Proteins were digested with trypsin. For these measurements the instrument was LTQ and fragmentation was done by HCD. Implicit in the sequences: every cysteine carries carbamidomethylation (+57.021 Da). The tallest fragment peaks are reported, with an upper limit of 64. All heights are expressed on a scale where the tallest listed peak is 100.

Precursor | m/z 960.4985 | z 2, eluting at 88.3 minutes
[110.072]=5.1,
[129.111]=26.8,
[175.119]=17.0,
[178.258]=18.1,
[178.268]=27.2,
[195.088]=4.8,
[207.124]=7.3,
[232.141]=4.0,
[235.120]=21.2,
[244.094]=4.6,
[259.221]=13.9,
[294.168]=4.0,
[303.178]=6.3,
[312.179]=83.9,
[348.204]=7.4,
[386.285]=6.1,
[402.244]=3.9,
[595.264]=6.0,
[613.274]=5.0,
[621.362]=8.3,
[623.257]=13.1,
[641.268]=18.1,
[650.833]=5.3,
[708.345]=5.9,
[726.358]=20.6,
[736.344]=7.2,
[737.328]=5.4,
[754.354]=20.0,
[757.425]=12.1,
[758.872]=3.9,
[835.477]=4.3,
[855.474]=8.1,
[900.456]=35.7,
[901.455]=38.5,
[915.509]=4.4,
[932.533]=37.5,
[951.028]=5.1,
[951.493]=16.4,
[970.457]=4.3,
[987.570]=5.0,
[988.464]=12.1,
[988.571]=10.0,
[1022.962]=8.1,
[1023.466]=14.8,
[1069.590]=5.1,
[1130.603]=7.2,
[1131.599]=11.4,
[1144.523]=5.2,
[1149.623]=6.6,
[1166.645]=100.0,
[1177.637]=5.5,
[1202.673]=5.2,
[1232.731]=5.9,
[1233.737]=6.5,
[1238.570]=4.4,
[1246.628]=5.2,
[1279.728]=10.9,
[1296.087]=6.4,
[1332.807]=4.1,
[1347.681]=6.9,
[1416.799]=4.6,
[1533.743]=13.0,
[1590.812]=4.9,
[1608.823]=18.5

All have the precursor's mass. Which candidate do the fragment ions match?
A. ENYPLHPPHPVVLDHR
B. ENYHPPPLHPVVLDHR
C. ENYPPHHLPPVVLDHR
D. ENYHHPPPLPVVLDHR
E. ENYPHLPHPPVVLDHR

E
For the b and y ions, the match counts are 10 for A, 8 for B, 9 for C, 6 for D and 14 for E.

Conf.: 99%
Fragment matches:
110.07  immonium H
175.12  y1
207.12  int. PH-CO
235.12  int. PH
244.09  b2
294.17  y2-H2O
312.18  y2
348.20  int. PHL
613.27  a5
621.36  int. PPVVLD
623.26  b5-H2O
641.27  b5
726.36  a6
736.34  b6-H2O
737.33  b6-NH3
754.35  b6
757.43  y13 2+
835.48  y7
915.51  y8-NH3
932.53  y8
951.49  precursor-H2O 2+
970.46  b8-H2O
988.46  b8
1069.59  y9
1149.62  y10-NH3
1166.65  y10
1279.73  y11
1416.80  y12
1590.81  b14-H2O
1608.82  b14